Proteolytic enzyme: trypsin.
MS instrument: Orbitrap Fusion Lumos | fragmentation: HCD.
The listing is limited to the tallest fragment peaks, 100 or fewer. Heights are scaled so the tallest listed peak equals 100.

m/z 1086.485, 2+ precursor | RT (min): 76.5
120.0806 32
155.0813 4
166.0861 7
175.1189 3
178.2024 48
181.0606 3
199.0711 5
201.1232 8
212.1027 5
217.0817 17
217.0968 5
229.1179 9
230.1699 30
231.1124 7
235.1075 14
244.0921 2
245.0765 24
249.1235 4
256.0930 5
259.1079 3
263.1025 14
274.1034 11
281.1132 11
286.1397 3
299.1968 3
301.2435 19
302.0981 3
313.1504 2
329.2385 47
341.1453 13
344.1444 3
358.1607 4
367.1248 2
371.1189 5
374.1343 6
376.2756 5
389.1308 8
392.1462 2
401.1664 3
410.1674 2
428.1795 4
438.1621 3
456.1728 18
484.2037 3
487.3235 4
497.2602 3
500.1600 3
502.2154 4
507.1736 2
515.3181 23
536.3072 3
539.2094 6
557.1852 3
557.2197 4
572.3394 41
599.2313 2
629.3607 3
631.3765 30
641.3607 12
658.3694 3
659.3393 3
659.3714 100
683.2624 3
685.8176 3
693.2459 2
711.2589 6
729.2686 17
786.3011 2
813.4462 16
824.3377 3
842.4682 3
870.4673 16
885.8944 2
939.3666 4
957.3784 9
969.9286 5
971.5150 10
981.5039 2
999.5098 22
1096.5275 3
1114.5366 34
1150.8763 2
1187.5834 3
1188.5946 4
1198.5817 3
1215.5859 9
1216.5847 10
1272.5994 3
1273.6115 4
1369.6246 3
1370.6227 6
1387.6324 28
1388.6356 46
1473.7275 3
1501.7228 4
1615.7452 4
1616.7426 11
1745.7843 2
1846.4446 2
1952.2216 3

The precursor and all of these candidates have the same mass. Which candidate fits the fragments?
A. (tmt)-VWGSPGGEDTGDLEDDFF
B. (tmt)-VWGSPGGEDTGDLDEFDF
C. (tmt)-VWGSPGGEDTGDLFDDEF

Answer: B ((tmt)-VWGSPGGEDTGDLDEFDF). b and y ions matched: 15 for A, 17 for B and 13 for C.

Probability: 99%
Explained peaks:
immonium F: 120.0806
int. PG: 155.0813
y(1): 166.0861
int. DT-H2O: 199.0711
int. DL-CO: 201.1232
int. PGG: 212.1027
int. DT: 217.0817
int. DL: 229.1179
whole tag: 230.1699
int. GGE: 244.0921
int. ED: 245.0765
int. DTG-H2O: 256.0930
y(2)-H2O: 263.1025
int. DTG: 274.1034
y(2): 281.1132
int. GDL: 286.1397
a(1): 301.2435
int. GED: 302.0981
b(1): 329.2385
int. PGGE: 341.1453
int. DLD: 344.1444
int. LDE: 358.1607
int. DEF-H2O: 374.1343
int. DTGD: 389.1308
int. DEF: 392.1462
int. GDLD: 401.1664
y(3)-H2O: 410.1674
y(3): 428.1795
int. PGGED: 456.1728
a(2): 487.3235
int. DEFD: 507.1736
b(2): 515.3181
y(4)-H2O: 539.2094
y(4): 557.2197
b(3): 572.3394
a(4): 631.3765
b(4)-H2O: 641.3607
b(4): 659.3714
b(6): 813.4462
a(7): 842.4682
b(7): 870.4673
y(8)-H2O: 939.3666
y(8): 957.3784
a(8): 971.5150
b(8)-H2O: 981.5039
b(8): 999.5098
b(9)-H2O: 1096.5275
b(9): 1114.5366
a(10): 1187.5834
a(10) iso1: 1188.5946
b(10): 1215.5859
b(10) iso1: 1216.5847
b(11): 1272.5994
b(11) iso1: 1273.6115
b(12)-H2O: 1369.6246
b(12): 1387.6324
b(12) iso1: 1388.6356
b(14): 1615.7452